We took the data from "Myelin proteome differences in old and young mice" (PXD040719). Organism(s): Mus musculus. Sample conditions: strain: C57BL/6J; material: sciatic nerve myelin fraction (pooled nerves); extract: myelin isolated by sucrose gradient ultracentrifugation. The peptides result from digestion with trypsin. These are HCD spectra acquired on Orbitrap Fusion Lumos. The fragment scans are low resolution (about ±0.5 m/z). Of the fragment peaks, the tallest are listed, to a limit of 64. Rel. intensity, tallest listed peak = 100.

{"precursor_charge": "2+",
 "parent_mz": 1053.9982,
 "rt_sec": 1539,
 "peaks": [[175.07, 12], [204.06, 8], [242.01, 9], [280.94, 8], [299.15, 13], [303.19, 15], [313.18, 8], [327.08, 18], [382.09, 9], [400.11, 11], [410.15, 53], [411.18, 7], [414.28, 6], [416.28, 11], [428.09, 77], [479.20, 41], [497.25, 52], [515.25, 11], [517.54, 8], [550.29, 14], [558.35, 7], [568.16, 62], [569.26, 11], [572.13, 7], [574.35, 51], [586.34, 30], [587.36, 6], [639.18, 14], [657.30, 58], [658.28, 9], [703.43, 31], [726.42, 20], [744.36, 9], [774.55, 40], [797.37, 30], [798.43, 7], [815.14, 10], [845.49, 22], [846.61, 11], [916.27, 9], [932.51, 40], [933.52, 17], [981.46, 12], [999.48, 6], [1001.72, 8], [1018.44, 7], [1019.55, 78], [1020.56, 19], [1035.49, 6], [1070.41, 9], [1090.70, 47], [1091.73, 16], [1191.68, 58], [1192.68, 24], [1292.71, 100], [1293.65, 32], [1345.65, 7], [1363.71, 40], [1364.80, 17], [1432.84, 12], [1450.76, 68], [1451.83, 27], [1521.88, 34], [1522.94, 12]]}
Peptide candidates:
* [-17.0265]-QGSATSAASATTASSAAEGTLQR - 99%
Modifications: cyclisation to pyroglutamate on the N-terminus
Chemical formula: C83H139N27O37
Calculated monoisotopic mass: 2105.9825 Da
Backbone bonds with an ion: 19 of 22
Annotated peaks:
y13	1292.71
y10	1019.55
b5	428.09
y15	1450.76
b8	657.30
y12	1191.68
b5-H2O	410.15
b6-H2O	497.25
y5	574.35
y11	1090.70
y9	932.51
y7	774.55
y14	1363.71
y16	1521.88
y13 iso1	1293.65
y6	703.43
b7	586.34
b10-H2O	797.37
y15 iso1	1451.83
y12 iso1	1192.68
y8	845.49
y10 iso1	1020.56
b4	327.08
y14 iso1	1364.80
y9 iso1	933.52
y11 iso1	1091.73
y2	303.19
b8-H2O	639.18
a4	299.15
y16 iso1	1522.94
y1	175.07
y15-H2O	1432.84
y3	416.28
y8 iso1	846.61
b6	515.25
b8 iso1	658.28
b9	744.36
y10-H2O	1001.72
y4	517.54
y14-H2O	1345.65
a7	558.35
b12-H2O	999.48